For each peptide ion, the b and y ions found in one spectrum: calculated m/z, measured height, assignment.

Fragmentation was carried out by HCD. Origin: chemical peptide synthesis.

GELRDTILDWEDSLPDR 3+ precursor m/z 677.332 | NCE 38
175.119	613	y1+
187.071	52	b2+
194.103	22	y3++
290.146	41	y2+
300.155	10	b3+
336.669	6	b6++
387.199	775	y3+
449.753	8	b8++
456.257	61	b4+
500.283	183	y4+
507.267	6	b9++
571.283	86	b5+
587.315	829	y5+
600.306	36	b10++
664.828	15	b11++
672.331	282	b6+
702.342	936	y6+
785.415	431	b7+
831.384	473	y7+
898.499	219	b8+
1013.526	999	b9+
1017.464	166	y8+
1132.491	135	y9+
1199.605	78	b10+
1245.575	26	y10+
1328.648	8	b11+

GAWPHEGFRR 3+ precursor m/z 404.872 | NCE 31
129.066	66	b2+
175.119	240	y1+
268.159	33	y4++
332.680	33	y5++
401.209	253	y6++
449.736	999	y7++
535.310	45	y4+
542.775	130	y8++
664.353	34	y5+

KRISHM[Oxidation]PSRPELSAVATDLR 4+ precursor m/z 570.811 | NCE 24
175.119	58	y1+
288.161	72	y5++
288.203	999	y2+
311.693	107	b5++
337.695	80	y6++
385.211	398	b6++
403.230	95	y3+
483.598	34	b12+++
504.278	335	y4+
504.611	30	y14+++
512.609	244	b13+++
536.288	465	b14+++
553.623	83	y15+++
555.303	371	b9++
569.310	467	b15+++
575.315	707	y5+
592.989	310	b16+++
622.378	84	b5+
626.672	44	b17+++
665.014	678	b18+++
666.014	96	y18+++
668.351	40	b11++
674.383	141	y6+
724.893	84	b12++
745.420	75	y7+
756.412	696	y14++
768.409	102	b13++
803.928	775	b14++
829.930	70	y15++
853.462	233	b15++
888.981	73	b16++

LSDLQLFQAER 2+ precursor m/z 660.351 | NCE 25
175.119	284	y1+
201.123	392	b2+
304.162	102	y2+
316.150	513	b3+
375.199	228	y3+
429.234	199	b4+
446.238	75	y7++
503.257	343	y4+
557.293	249	b5+
603.809	83	y10++
650.326	799	y5+
670.377	177	b6+
763.410	999	y6+
891.468	737	y7+
1004.552	172	y8+
1119.579	168	y9+
1206.611	203	y10+